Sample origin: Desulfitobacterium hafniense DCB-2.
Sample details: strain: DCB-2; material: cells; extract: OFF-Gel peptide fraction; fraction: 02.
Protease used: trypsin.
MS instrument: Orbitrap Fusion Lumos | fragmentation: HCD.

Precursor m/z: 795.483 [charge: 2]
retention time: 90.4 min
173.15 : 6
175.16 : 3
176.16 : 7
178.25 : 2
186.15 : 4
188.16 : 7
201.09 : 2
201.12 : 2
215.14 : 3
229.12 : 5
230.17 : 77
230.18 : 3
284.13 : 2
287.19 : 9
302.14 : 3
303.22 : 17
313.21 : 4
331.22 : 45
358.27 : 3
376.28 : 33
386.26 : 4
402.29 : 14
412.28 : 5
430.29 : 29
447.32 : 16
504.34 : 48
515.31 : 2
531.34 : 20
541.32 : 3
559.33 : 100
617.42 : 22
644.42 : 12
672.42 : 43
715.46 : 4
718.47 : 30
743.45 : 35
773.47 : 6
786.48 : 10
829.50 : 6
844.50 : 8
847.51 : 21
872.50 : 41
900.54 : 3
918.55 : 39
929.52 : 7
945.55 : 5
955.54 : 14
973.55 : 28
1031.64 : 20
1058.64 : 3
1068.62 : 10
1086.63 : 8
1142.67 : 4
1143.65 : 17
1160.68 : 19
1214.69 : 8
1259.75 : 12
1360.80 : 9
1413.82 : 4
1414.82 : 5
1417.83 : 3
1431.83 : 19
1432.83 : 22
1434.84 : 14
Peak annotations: [(376.28, "y1+ +K(+229.16)"), (447.32, "y2+ +A"), (504.34, "y3+ +G"), (617.42, "y4+ +L"), (718.47, "y5+ +T"), (847.51, "y6+ +E"), (918.55, "y7+ +A"), (1031.64, "y8+ +I"), (1160.68, "y9+ +E"), (1259.75, "y10+ +V"), (331.22, "b1+ +(+229.16)-T"), (430.29, "b2+ +V"), (559.33, "b3+ +E"), (672.42, "b4+ +I"), (743.45, "b5+ +A"), (872.50, "b6+ +E"), (973.55, "b7+ +T"), (1086.63, "b8+ +L"), (1143.65, "b9+ +G"), (1214.69, "b10+ +A"), (358.27, "y1-H2O+"), (829.50, "y6-H2O+"), (900.54, "y7-H2O+"), (1142.67, "y9-H2O+"), (412.28, "b2-H2O+"), (541.32, "b3-H2O+"), (955.54, "b7-H2O+"), (1068.62, "b8-H2O+"), (303.22, "a1+"), (402.29, "a2+"), (531.34, "a3+"), (644.42, "a4+"), (715.46, "a5+"), (844.50, "a6+"), (945.55, "a7+"), (1058.64, "a8+"), (786.48, "prec-H2O++"), (201.09, "AE internal"), (201.12, "VE-CO internal"), (215.14, "TL internal"), (229.12, "VE internal"), (284.13, "AET-H2O internal"), (302.14, "AET internal"), (230.17, "cleaved tag")]
Putative peptide: (+229.16)-TVEIAETLGAK(+229.16)
Certainty: 99%
Calculated monoisotopic mass: 1588.9442 Da
Matched intensity: 86%
Backbone bonds with an ion: 10 of 10
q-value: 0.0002